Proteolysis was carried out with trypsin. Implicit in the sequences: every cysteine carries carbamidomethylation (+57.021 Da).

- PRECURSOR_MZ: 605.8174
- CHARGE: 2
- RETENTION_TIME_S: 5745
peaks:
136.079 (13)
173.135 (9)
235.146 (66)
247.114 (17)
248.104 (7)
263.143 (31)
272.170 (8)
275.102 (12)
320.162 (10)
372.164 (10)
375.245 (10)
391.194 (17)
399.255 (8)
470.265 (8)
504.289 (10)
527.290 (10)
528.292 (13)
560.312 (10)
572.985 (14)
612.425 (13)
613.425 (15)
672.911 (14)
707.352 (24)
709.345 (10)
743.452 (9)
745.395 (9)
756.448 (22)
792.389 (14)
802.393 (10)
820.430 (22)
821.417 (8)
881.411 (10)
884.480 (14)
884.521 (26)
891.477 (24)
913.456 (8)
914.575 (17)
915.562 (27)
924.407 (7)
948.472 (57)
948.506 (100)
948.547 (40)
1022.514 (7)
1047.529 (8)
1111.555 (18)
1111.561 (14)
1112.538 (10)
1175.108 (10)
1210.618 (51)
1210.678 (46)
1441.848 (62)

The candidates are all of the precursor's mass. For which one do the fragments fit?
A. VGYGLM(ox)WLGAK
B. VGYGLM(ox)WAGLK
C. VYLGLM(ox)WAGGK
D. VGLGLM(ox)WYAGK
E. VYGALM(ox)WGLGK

It's E: VYGALM(ox)WGLGK. Matched b and y ions: 3 for A, 3 for B, 3 for C, 1 for D and 10 for E.

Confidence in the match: very strong
Peaks accounted for:
a2 235.15
b2 263.14
b3 320.16
b4 391.19
b5 504.29
y5 560.31
y6 707.35
y7 820.43
y8 891.48
y9 948.51
y10 1111.56